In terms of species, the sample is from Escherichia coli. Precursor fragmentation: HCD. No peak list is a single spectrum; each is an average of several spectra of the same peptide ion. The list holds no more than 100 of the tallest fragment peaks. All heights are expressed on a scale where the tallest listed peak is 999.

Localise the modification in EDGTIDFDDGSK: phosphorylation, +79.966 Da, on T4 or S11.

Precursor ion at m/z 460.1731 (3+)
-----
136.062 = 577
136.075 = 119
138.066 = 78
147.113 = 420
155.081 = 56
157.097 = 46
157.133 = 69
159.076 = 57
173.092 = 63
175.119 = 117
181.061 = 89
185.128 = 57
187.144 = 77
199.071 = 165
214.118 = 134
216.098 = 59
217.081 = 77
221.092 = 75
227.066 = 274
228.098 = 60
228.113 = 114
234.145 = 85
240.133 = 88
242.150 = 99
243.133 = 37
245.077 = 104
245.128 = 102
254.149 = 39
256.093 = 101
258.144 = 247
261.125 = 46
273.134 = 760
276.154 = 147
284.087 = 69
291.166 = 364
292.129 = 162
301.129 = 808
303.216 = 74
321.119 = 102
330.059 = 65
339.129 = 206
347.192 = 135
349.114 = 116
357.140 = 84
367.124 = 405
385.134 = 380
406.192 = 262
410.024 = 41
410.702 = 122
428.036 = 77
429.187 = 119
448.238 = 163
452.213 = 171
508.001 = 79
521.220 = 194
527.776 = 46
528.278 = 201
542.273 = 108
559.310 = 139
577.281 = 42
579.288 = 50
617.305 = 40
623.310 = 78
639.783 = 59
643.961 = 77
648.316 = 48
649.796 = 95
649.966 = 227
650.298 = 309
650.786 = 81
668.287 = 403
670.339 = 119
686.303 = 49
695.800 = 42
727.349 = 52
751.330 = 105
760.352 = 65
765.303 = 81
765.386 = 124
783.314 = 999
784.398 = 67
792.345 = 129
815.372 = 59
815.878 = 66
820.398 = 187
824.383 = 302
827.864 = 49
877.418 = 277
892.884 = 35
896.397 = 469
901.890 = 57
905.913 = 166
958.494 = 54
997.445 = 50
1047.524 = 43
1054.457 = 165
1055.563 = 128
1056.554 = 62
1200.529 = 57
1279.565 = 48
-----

y6 at 668.287, y7 at 783.314 and y8 at 896.397: consistent with T4, not with S11. Result: site T4, EDGT(ph)IDFDDGSK.

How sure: 0.99
Fragment assignments: 147.11 (y1), 217.08 (a2), 227.07 (b2-H2O), 234.15 (y2), 245.08 (b2), 284.09 (b3-H2O), 291.17 (y3), 385.13 (b4-H3PO4), 406.19 (y4), 521.22 (y5), 668.29 (y6), 765.30 (y7-H2O), 783.31 (y7), 896.40 (y8)